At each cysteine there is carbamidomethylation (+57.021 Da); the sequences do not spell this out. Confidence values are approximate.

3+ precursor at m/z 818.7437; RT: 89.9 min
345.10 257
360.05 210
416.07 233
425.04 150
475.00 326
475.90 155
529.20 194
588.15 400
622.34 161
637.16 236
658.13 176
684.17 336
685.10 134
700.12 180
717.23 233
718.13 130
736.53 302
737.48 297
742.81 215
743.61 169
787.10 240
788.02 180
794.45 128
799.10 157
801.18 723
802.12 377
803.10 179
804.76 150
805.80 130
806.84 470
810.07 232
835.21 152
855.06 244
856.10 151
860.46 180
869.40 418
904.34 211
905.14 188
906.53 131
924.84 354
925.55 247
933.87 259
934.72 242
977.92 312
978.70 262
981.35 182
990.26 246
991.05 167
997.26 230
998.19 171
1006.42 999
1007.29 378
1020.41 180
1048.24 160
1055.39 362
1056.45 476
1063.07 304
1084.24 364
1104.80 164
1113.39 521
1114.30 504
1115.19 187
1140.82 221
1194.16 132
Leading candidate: DITLGFVDLLRDDYTEIDANR
Estimated confidence: confident, 99%
Matched intensity: 36%; Residues the ladder does not order: D1-I2, D8-L10, Y14-T15, A19-N20
Assignments: 360.05 y3+, 475.00 y4+, 588.15 y5+, 622.34 b11++, 684.17 y11++, 717.23 y6+, 718.13 y6+ iso1, 810.07 b14-H2O++, 855.06 y14++, 860.46 b15-H2O++, 869.40 b15++, 904.34 y15++, 933.87 b16++, 977.92 y16++, 981.35 y8+, 1006.42 y17++, 1048.24 b18++, 1063.07 y18++, 1113.39 y19++, 1140.82 b20++

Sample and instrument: The proteins were cleaved with trypsin. Ion dissociation was performed by CID. Expect fragment mass errors of up to 0.5 m/z.